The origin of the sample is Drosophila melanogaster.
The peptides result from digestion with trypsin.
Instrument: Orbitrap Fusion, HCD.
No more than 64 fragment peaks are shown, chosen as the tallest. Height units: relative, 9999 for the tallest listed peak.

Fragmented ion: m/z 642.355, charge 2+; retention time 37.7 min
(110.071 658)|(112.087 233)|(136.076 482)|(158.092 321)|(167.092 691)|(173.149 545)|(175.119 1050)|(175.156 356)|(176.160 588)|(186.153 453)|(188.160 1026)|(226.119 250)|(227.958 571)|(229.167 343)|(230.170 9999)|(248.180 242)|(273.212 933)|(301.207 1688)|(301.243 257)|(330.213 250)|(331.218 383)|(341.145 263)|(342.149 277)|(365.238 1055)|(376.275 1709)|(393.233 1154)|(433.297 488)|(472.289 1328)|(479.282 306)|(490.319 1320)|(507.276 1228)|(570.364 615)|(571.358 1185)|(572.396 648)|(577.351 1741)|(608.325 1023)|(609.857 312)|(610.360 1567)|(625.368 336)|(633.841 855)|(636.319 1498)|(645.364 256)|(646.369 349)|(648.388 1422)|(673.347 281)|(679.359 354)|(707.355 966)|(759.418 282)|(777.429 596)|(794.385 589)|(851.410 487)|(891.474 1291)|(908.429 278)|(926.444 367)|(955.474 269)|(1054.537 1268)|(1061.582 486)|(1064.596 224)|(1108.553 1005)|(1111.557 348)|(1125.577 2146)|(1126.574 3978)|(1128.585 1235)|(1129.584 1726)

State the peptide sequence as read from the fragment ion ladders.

In neutral form, the 2+ precursor at m/z 642.355 has a mass of 1282.695 Da.

From the C-terminus, the y series, with water plus one proton (19.018) as its origin:
y1 376.275: +357.257 = K(+229.16)
y2 433.297: +57.022 = G
y3 490.319: +57.022 = G
y4 577.351: +87.032 = S
y5 648.388: +71.037 = A
y6 777.429: +129.041 = E
y7 891.474: +114.045 = N
Gap from the last y ion to MH+: 392.23 = Y with the terminal +229.16

We read the b series from the N-terminus, starting from a proton (1.007):
b1 393.233: +392.226 = Y with the terminal +229.16
b2 507.276: +114.043 = N
b3 636.319: +129.043 = E
b4 707.355: +71.036 = A
b5 794.385: +87.030 = S
b6 851.410: +57.025 = G
b7 908.429: +57.019 = G
How far from the last b ion to MH+ minus water? 357.26 = K(+229.16)

Result: (+229.16)-YNEASGGK(+229.16), 1282.692 Da (calculated).

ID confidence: 99%
Fragment assignments:
immonium Y 136.076
cleaved tag 230.170
a_1 365.238
y_1 376.275
b_1 393.233
y_2 433.297
a_2 479.282
y_3 490.319
b_2 507.276
y_4 577.351
a_3 608.325
precursor-NH3^2 633.841
b_3 636.319
y_5 648.388
a_4 679.359
b_4 707.355
y_6-H2O 759.418
y_6 777.429
b_5 794.385
b_6 851.410
y_7 891.474
b_7 908.429